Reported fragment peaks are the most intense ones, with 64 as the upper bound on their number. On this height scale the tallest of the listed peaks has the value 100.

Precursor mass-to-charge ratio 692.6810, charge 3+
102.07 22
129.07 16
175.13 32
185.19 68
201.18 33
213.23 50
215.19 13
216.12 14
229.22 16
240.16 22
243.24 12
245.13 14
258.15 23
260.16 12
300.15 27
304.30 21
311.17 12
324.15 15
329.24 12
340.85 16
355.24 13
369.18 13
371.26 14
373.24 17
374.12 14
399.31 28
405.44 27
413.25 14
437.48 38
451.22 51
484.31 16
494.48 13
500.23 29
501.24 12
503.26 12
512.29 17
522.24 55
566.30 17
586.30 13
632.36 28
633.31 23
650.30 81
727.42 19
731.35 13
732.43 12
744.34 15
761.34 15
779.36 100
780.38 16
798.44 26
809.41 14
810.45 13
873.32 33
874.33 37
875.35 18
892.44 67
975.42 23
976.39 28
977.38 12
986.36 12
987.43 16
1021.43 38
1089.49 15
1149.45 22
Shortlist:
1) VLADLSQAEQELEQAFER | very strong
Modified residues: none | Intensity explained: 47% | Bonds covered: 14 of 17 | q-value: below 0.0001 | Neutral mass: 2075.021 Da | Residues the ladder does not order: V1-L2, A3-D4, S6-Q7
Annotated peaks: 175.13 y1, 185.19 a2, 213.23 b2, 304.30 y2, 371.26 a4, 399.31 b4, 451.22 y3, 484.31 a5, 512.29 b5, 522.24 y4, 566.30 y9-18^2, 650.30 y5, 727.42 b7, 761.34 y6-18, 779.36 y6, 798.44 b8, 892.44 y7, 1021.43 y8, 1149.45 y9

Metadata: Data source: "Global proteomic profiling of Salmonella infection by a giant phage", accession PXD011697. organism=Salmonella phage SPN3US. The sample: material: cells; medium: M9CA medium with glucose. Protease for the digest: trypsin. Instrument used: Orbitrap Fusion Lumos. Fragments were measured at unit resolution, so match them within 0.5 m/z.